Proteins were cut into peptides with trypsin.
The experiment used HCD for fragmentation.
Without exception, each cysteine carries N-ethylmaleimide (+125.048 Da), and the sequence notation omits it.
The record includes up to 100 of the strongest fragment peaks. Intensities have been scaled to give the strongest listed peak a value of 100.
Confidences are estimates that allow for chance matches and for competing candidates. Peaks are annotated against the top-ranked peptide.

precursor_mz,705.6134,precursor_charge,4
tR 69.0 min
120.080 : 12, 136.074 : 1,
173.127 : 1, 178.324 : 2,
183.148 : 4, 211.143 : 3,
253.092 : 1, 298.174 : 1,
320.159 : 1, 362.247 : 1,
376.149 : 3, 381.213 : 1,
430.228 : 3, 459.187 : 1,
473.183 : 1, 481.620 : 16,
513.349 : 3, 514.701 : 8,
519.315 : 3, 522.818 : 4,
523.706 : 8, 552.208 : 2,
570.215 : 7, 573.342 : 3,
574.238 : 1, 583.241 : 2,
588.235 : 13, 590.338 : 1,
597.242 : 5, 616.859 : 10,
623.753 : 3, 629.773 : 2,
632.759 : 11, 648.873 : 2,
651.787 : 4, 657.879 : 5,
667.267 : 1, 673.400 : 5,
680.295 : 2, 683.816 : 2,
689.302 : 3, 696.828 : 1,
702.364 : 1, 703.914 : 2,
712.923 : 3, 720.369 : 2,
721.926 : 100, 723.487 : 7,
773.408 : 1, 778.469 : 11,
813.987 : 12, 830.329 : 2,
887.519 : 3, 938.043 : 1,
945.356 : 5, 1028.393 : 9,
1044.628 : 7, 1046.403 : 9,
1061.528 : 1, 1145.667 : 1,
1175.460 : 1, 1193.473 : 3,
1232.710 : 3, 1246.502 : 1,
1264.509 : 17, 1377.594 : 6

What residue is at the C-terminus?
K, that is, lysine.

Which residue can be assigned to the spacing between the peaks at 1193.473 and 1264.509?
Difference 71.036, in line with alanine (A) (residue mass 71.037).

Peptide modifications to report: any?
Modifications to report: none.

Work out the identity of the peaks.
y13 2+ = 721.926; b11 = 1264.509; y13 3+ = 481.620; b10-H2O 2+ = 588.235; Imm-F = 120.080; y15 2+ = 813.987; y14 2+ = 778.469; b11 2+ = 632.759; y11 2+ = 616.859; b9 = 1046.403; b9-H2O = 1028.393; b9 2+ = 523.706; b9-H2O 2+ = 514.701; y9 = 1044.628; y6 = 723.487; b5 = 570.215; b12 = 1377.594; b10 2+ = 597.242; y12 2+ = 673.400; b8 = 945.356; internal LP-CO = 183.148; y9 2+ = 522.818; b10 = 1193.473; b11-H2O 2+ = 623.753; y4 = 513.349; y13-H2O 2+ = 712.923; b12 2+ = 689.302; internal LP = 211.143; internal PYD = 376.149; y11 = 1232.710; y10 2+ = 573.342; y16 2+ = 887.519; y14 3+ = 519.315; b7 = 830.329; b12-H2O 2+ = 680.295; b5-H2O = 552.208; y17 2+ = 938.043; b11-H2O = 1246.502; b10-H2O = 1175.460; internal TFA = 320.159; Imm-Y = 136.074; internal PLS = 298.174; b8 2+ = 473.183; b6 = 667.267; b2 = 253.092; y6 2+ = 362.247; y10 = 1145.667

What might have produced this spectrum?
DHSTEPYDTFALPLSTPSHPLPIRK
ID confidence: 0.99

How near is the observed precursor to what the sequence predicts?
The computed m/z is 705.6145; the error is therefore -1.6 ppm.